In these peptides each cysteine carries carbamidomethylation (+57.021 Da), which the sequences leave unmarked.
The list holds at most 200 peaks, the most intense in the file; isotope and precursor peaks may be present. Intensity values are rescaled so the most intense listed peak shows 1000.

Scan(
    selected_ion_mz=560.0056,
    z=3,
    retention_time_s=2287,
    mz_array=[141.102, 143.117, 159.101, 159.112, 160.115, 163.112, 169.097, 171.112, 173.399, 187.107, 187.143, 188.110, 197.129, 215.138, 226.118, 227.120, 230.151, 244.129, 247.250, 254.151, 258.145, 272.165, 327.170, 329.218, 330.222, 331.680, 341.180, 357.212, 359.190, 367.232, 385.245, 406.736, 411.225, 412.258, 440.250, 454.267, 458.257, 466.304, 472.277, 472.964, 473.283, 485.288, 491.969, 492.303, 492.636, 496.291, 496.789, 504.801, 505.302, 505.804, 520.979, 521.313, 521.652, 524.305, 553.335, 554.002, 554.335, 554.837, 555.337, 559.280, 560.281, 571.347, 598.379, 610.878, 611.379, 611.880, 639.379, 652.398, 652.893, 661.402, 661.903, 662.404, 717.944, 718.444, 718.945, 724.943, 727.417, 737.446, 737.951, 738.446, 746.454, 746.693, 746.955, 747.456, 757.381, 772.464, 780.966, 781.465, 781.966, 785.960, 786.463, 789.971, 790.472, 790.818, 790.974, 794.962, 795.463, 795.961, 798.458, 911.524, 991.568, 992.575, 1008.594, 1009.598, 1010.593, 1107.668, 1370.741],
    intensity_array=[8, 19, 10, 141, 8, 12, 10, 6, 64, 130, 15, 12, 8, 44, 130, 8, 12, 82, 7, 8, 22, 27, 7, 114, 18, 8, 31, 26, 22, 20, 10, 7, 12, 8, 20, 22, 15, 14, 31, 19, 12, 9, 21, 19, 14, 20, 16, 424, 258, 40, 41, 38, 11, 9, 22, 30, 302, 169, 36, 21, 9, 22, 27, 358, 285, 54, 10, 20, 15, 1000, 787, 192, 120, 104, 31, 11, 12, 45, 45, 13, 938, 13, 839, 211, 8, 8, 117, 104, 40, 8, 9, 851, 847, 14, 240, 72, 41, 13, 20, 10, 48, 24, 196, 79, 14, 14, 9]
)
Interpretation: VSGLTLVPIAELGRPR - 99%
Chemical formula: C75H132N22O21
Matched intensity: 93%
Bonds covered: 10 of 15
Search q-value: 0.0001
Peak labels: y5 (598.379); y6 (727.417); y7 (798.458); y9 (1008.594); y9²⁺ (504.801); y10 (1107.668); y10²⁺ (554.335); y11²⁺ (610.878); y12²⁺ (661.402); y13²⁺ (717.944); y14²⁺ (746.454); y15²⁺ (789.971); b2 (187.107); b3 (244.129); b4 (357.212); b5 (458.257); b6 (571.347); y9-NH3 (991.568); y9-NH3²⁺ (496.291); y14-H2O²⁺ (737.446); y15-H2O²⁺ (780.966); b2-H2O (169.097); b3-H2O (226.118); b5-H2O (440.250); b6-H2O (553.335); b7-H2O (652.398); a2 (159.112); a4 (329.218); precursor-H2O³⁺ (554.002); int GL-CO (143.117); int GL (171.112); int LT-CO (187.143); int VP (197.129); int LT (215.138); int SGL (258.145); int SGLT (359.190); int GLTL (385.245); int PIAE (411.225); int PIAEL (524.305); a2 iso1 (160.115); b2 iso1 (188.110); b3-H2O iso1 (227.120); a4 iso1 (330.222); y9-NH3²⁺ iso1 (496.789); y9²⁺ iso1 (505.302); y9²⁺ iso2 (505.804); y10²⁺ iso1 (554.837); y10²⁺ iso2 (555.337); y11²⁺ iso1 (611.379); y11²⁺ iso2 (611.880); y12²⁺ iso1 (661.903); y12²⁺ iso2 (662.404); y13²⁺ iso1 (718.444); y13²⁺ iso2 (718.945); y14-H2O²⁺ iso1 (737.951); y14-H2O²⁺ iso2 (738.446); y14²⁺ iso1 (746.955); y14²⁺ iso2 (747.456); y15-H2O²⁺ iso1 (781.465); y15-H2O²⁺ iso2 (781.966); y15²⁺ iso1 (790.472); y15²⁺ iso2 (790.974); y9-NH3 iso1 (992.575); y9 iso1 (1009.598); y9 iso2 (1010.593)

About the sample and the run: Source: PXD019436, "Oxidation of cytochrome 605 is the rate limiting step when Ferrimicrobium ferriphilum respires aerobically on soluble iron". The origin of the sample is Ferrimicrobium acidiphilum DSM 19497. Experimental condition: run type: fraction series; strain: DSM 19497; material: cells; fraction: basic reverse phase fraction 04. Proteins were subjected to digestion with trypsin. Run on Orbitrap Fusion, fragmented with HCD.